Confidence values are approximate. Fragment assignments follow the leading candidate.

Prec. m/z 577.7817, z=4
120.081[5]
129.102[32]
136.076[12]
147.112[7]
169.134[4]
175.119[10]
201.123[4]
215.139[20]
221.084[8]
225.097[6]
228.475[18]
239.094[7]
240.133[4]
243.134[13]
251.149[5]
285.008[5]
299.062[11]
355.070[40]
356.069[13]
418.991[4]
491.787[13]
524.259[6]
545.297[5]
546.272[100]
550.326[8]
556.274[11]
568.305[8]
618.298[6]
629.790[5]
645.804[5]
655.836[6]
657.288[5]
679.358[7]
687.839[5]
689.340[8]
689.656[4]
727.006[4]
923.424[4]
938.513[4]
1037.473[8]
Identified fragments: y1-H2O 129.102, y1 147.112, a2 215.139, b2 243.134, y5 550.326, y12²⁺ 645.804, y6 679.358, y19³⁺ 689.340, y8 923.424, y9 1037.473
ID: LEVDSHSLHGPVNDEESSTKK (fairly high)
Modified residues: none
Precursor error: -0.1 ppm
Intensity explained: 25%
Bond coverage: 7 of 20
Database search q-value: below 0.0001
Source protein: RE1-silencing transcription factor (REST, Q13127)
Location: 523-543
Taxon: Homo sapiens

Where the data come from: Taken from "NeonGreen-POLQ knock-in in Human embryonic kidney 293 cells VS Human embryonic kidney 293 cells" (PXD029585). This one is from Homo sapiens. Experimental condition: strain: HEK-293T; material: nuclear extract; extract: mNeonGreen-Trap immunoprecipitation. Peptides were produced with trypsin as the protease. The peptide ions were fragmented by HCD; the mass spectrometer was Orbitrap Exploris 480.